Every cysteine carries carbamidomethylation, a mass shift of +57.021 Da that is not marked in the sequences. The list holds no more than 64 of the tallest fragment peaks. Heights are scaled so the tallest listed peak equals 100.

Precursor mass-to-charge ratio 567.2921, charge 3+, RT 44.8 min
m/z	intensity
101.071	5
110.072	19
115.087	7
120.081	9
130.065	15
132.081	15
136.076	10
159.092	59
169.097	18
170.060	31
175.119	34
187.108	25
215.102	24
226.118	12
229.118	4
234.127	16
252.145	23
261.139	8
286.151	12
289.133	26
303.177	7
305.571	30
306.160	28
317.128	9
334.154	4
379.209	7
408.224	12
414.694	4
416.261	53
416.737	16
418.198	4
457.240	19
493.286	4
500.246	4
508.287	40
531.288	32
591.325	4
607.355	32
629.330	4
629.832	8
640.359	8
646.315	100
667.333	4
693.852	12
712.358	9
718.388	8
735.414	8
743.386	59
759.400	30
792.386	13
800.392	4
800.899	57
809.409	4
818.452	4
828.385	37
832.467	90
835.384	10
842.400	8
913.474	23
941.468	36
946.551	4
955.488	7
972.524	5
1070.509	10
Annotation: 175.119: y1, 303.177: y2, 416.261: y3, 531.288: y4, 646.315: y5, 759.400: y6, 629.330: y10^2+, 693.852: y11^2+, 743.386: y12^2+, 800.899: y13^2+, 215.102: b2, 828.385: b7, 414.694: b7^2+, 941.468: b8, 286.151: y2-NH3, 792.386: y13-NH3^2+, 187.108: a2, 800.392: a7, 913.474: a8, 229.118: VE internal, 500.246: DVER internal, 101.071: imm. Q
ID: VDVERDNLIDDLQR [high, 99%]
PTMs: none; Monoisotopic mass: 1698.8537 Da; Organism: Mus musculus; Residues the ladder does not order: R5-N7

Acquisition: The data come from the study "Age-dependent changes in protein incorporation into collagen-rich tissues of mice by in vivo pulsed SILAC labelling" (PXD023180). organism=Mus musculus. Sample details: treatment: pulsed SILAC heavy lysine diet. Protein cleavage by trypsin. How were the ions fragmented? By HCD.